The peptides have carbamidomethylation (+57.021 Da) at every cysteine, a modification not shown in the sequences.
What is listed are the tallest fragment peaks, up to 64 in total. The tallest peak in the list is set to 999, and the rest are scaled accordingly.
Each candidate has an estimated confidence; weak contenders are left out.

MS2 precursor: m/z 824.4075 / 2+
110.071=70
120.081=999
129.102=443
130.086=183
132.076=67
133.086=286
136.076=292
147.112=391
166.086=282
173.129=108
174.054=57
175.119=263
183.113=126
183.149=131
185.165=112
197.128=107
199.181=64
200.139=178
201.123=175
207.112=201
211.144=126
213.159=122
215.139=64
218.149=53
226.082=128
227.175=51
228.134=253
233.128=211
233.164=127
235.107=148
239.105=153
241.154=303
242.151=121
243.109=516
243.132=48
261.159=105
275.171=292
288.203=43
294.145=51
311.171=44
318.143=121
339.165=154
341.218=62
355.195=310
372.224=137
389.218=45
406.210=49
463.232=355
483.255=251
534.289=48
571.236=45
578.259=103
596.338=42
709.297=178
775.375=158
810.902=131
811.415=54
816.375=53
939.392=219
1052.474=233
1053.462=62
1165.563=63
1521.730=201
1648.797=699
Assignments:
147.112: y1 +K
218.149: y2 +A
275.171: y3 +G
406.210: y4 +M
463.232: y5 +G
578.259: y6 +D
709.297: y7 +M
939.392: y9 +TE
1052.474: y10 +L
1165.563: y11 +I
241.154: b2 +(+27.99)-VI
355.195: b3 +N
483.255: b4 +Q
596.338: b5 +I
129.102: y1-H2O
130.086: y1-NH3
200.139: y2-H2O
201.123: y2-NH3
213.159: a2
Proposed sequence: (+27.99)-VINQILTEMDGMGAK
Conf.: 90%
Modifications: formylation on the N-terminus
Theoretical neutral mass: 1646.8008 Da
Precursor mass error: -0.2 ppm
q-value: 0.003
Precursor neutral mass: 1646.800 Da
Residues the ladder does not order: V1-I2, T7-E8

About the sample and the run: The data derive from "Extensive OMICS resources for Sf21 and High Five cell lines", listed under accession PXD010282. Species listed for the study: Spodoptera frugiperda and Trichoplusia ni. Conditions of this sample: strain: Sf21; material: cells; extract: tryptic peptides, high pH reversed-phase prefractionated; method: MaxQuant Andromeda peak list, HCD FTMS. Protease: trypsin. Fragments with a clear isotope pattern were recalculated as singly charged ions.